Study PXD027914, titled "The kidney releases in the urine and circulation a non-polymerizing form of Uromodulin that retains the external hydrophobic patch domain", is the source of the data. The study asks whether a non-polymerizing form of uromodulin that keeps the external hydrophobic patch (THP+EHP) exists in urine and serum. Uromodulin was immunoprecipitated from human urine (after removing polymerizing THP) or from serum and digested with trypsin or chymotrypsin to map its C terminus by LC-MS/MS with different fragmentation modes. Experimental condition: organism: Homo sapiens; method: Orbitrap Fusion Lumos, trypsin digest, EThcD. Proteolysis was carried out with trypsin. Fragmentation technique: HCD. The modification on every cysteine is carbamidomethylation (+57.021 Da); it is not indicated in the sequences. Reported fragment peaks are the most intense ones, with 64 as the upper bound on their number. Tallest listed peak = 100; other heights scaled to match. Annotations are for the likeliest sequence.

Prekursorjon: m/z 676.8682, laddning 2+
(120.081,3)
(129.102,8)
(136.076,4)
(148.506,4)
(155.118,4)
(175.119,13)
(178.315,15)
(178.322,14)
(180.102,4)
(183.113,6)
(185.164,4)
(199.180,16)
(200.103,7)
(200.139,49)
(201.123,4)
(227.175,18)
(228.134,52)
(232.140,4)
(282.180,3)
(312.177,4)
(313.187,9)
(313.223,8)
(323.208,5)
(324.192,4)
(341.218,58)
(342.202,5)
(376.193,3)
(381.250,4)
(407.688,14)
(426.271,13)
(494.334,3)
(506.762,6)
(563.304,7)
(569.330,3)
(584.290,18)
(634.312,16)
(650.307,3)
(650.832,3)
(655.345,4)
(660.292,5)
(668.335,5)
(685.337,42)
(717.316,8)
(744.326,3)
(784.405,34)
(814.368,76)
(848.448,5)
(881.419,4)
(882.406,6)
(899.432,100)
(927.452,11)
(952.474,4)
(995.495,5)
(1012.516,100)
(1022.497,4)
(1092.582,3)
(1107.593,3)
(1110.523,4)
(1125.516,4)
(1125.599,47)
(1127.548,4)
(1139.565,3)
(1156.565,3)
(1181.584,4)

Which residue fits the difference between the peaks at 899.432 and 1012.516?
The observed gap, 113.084, agrees with the residue mass of leucine or isoleucine (L/I), 113.084.

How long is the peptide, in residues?
12 amino acid residues.

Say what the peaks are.
mz,ion
175.12,y(1)
312.18,y(2)
584.29,y(5)
685.34,y(6)
784.41,y(7)
899.43,y(8)
1012.52,y(9)
506.76,y(9)++
1125.60,y(10)
563.30,y(10)++
228.13,b(2)
341.22,b(3)
569.33,b(5)
881.42,y(8)-H2O
882.41,y(8)-NH3
995.50,y(9)-NH3
1107.59,y(10)-H2O
323.21,b(3)-H2O
324.19,b(3)-NH3
200.14,a(2)
313.22,a(3)
183.11,internal VT-H2O
199.18,internal LL-CO
201.12,internal VT
227.18,internal LL
342.20,internal LID

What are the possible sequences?
NLLIDVTGNTHR
Confidence in the match: 0.99

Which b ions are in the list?
b2, b3 and b5.

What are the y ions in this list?
y1, y2, y5, y6, y7, y8, y9 and y10.

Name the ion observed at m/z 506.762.
The signal at m/z 506.762 is annotated y(9)++: the last 9 residues (IDVTGNTHR), charge 2+.

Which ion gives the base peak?
The peak at m/z 1012.516 is assigned to y(9), which represents the last 9 residues (IDVTGNTHR), charge 1+.